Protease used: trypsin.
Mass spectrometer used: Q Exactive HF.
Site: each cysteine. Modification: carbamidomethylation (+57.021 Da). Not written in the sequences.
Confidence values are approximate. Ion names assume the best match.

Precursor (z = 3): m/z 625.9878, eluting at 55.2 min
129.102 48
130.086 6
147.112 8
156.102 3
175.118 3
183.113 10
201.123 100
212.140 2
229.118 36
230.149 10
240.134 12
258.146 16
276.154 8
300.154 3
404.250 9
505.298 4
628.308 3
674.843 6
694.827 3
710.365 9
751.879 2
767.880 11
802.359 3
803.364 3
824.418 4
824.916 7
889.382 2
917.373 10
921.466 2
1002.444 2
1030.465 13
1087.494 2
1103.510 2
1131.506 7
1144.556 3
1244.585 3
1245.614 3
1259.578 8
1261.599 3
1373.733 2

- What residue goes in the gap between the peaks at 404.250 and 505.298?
  Gap: 101.048 | Match: threonine (T) | Residue mass: 101.048

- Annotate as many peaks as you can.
  147.112 y1
276.154 y2
404.250 y3
505.298 y4
674.843 y11++
710.365 y12++
767.880 y13++
824.418 y14++
229.118 b2
129.102 y1-H2O
130.086 y1-NH3
258.146 y2-H2O
201.123 a2
212.140 internal-TK-H2O
230.149 internal-TK
300.154 internal-IDA
824.916 y14++ 13C

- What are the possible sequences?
  DLIDAVARDCELTKEK
Est. probability: 99%
Close rivals: none

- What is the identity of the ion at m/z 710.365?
  You are looking at y12++ at m/z 710.365, which corresponds to the last 12 residues (AVARDCELTKEK), charge 2+.

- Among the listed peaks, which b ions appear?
  b2.